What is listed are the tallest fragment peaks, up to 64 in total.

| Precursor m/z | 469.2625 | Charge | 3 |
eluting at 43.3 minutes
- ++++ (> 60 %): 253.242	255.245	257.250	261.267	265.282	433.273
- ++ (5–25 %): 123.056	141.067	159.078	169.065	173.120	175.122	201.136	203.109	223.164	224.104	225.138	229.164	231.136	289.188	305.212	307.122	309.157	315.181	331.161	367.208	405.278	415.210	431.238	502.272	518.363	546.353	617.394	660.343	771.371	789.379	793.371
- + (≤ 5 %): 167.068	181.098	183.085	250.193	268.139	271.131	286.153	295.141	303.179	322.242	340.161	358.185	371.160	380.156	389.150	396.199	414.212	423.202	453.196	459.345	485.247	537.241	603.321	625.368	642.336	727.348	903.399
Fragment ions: 175.122 [y1+ +R], 303.179 [y2+ +Q], 431.238 [y3+ +Q], 502.272 [y4+ +A], 603.321 [y5+ +T], 660.343 [y6+ +G], 789.379 [y7+ +E], 433.273 [b1+ +(tmtpro)-Q], 546.353 [b2+ +L], 617.394 [b3+ +A], 286.153 [y2-NH3+], 414.212 [y3-NH3+], 485.247 [y4-NH3+], 642.336 [y6-H2O+], 771.371 [y7-H2O+], 405.278 [a1+], 518.363 [a2+], 305.212 [whole tag]
Candidate peptides:
#1 (tmtpro)-QLAEGTAQQR	99%
Modified residues: a TMTpro tag on the N-terminus | Elemental formula: C52[13C]7H101N17[15N]2O20 | Calculated mass: 1404.7646 Da | Mass error: +0.8 ppm | Share of listed intensity explained: 26% | Backbone bonds with an ion: 9 of 9

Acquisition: The sample was obtained from Cricetulus griseus. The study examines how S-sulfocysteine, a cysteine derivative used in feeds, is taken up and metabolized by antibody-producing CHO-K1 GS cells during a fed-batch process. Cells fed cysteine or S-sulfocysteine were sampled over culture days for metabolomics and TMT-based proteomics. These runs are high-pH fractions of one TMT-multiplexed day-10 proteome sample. Recorded for this sample: run type: fraction series; strain: CHO-K1 GS; material: cells; extract: tryptic peptides, high pH reversed-phase fraction; fraction: fraction 1. Proteins were subjected to digestion with trypsin. For these measurements the instrument was timsTOF Pro.